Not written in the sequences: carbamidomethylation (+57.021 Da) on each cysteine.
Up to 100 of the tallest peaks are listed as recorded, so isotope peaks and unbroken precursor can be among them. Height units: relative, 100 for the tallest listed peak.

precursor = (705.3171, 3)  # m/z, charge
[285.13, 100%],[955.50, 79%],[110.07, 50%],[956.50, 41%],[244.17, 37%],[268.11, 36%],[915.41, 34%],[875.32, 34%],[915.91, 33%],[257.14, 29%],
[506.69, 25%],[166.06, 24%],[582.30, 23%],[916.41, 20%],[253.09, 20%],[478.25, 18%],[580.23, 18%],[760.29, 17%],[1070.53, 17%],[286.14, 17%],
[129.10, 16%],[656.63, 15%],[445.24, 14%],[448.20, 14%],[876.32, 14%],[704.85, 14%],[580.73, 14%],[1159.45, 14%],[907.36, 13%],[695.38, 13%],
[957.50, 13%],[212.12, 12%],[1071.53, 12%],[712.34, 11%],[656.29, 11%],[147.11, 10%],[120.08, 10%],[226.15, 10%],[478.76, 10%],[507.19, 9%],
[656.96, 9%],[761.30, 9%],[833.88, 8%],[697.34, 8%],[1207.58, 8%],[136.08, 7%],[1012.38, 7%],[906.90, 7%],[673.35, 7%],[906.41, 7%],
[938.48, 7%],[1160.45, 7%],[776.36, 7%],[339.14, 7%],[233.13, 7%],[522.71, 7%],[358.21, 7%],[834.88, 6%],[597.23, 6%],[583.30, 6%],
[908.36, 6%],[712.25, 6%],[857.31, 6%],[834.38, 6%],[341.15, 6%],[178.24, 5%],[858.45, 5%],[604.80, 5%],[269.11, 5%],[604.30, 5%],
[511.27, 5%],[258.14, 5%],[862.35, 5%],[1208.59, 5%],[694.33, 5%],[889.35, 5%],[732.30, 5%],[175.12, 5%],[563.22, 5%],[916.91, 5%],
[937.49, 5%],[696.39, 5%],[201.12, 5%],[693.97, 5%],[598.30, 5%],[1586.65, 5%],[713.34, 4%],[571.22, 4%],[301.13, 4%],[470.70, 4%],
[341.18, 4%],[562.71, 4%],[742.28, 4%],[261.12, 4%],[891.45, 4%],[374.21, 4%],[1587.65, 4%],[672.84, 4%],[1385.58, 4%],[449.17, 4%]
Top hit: FHYDNTEHDPYLHSNPK
Match probability: 99%
Formula: C95H128N26O30
Precursor mass error: +0.2 ppm
Share of listed intensity explained: 74%
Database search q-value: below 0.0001
Stretches of unproven order: T6-E7
Peaks accounted for: {"110.07": "immonium H", "120.08": "immonium F", "129.10": "y1-H2O+", "136.08": "immonium Y", "147.11": "y1+", "226.15": "y2-H2O+", "233.13": "internal-PY-CO", "244.17": "y2+", "253.09": "internal-HD", "257.14": "a2+", "258.14": "a2+ isotope", "261.12": "internal-PY", "285.13": "b2+", "286.14": "b2+ isotope", "301.13": "internal-HY", "339.14": "b5++", "341.18": "y3-NH3+", "358.21": "y3+", "374.21": "internal-PYL", "445.24": "y4+", "448.20": "b3+", "478.25": "y8++", "478.76": "y8++ isotope", "511.27": "internal-PYLH", "522.71": "b8++", "563.22": "b4+", "571.22": "b9-H2O++", "580.23": "b9++", "580.73": "b9++ isotope", "582.30": "y5+", "583.30": "y5+ isotope", "598.30": "internal-PYLHS", "604.30": "y10++", "604.80": "y10++ isotope", "656.29": "y16+++", "656.63": "y16+++ isotope", "656.96": "y16+++ 2nd isotope", "695.38": "y6+", "696.39": "y6+ isotope", "712.34": "internal-PYLHSN", "776.36": "y13++", "833.88": "y14++", "834.38": "y14++ isotope", "834.88": "y14++ 2nd isotope", "858.45": "y7+", "889.35": "b7-H2O+", "906.41": "y15-H2O++", "907.36": "b7+", "908.36": "b7+ isotope", "915.41": "y15++", "915.91": "y15++ isotope", "916.41": "y15++ 2nd isotope", "916.91": "y15++ 3rd isotope", "937.49": "y8-H2O+", "938.48": "y8-NH3+", "955.50": "y8+", "956.50": "y8+ isotope", "957.50": "y8+ 2nd isotope", "1070.53": "y9+", "1071.53": "y9+ isotope", "1159.45": "b9+", "1160.45": "b9+ isotope", "1207.58": "y10+", "1208.59": "y10+ isotope"}

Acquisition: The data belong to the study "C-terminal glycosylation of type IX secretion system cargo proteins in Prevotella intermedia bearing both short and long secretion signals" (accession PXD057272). This sample is of Prevotella intermedia ATCC 25611 = DSM 20706 origin. The sample: strain: ATCC 25611; medium: brain-heart infusion and tryptic soy broth with hemin, vitamin K and cysteine; time: 24 h growth. Protease for the digest: trypsin. The experiment used Orbitrap Fusion Lumos as its mass spectrometer.